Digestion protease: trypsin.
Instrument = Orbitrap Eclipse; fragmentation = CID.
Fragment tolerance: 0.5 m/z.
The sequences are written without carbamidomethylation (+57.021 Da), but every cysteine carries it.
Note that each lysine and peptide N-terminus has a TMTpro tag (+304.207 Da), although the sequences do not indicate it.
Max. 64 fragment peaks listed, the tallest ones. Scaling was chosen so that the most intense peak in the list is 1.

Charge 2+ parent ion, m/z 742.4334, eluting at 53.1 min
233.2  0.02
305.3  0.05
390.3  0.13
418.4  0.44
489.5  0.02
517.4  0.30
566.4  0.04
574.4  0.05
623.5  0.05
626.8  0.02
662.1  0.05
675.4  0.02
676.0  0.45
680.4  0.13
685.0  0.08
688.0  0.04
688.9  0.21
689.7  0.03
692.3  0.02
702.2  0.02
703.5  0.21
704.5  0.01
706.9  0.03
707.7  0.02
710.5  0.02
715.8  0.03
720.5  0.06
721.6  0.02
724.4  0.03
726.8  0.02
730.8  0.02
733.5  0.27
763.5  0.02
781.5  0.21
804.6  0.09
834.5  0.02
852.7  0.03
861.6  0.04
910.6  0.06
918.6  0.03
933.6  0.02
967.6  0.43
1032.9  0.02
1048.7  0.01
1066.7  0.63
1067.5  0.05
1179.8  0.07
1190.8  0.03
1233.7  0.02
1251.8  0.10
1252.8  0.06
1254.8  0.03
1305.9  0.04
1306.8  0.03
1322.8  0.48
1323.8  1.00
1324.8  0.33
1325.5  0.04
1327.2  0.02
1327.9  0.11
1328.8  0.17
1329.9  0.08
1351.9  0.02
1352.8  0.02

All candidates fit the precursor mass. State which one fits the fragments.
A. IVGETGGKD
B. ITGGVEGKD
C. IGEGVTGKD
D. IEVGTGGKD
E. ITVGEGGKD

A (IVGETGGKD).

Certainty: fairly high, 90%
Not ruled out: LVGETGGKD	very low, 10%
Peak assignments (best match): a1 at 390.3 | b1 at 418.4 | a2 at 489.5 | b2 at 517.4 | y2 at 566.4 | b3 at 574.4 | y3 at 623.5 | b8++ at 676.0 | y4 at 680.4 | b4 at 703.5 | b4 iso1 at 704.5 | prec-H2O++ at 733.5 | y5-H2O at 763.5 | y5 at 781.5 | b5 at 804.6 | b6 at 861.6 | y6 at 910.6 | b7 at 918.6 | y7 at 967.6 | y8-H2O at 1048.7 | y8 at 1066.7 | y8 iso1 at 1067.5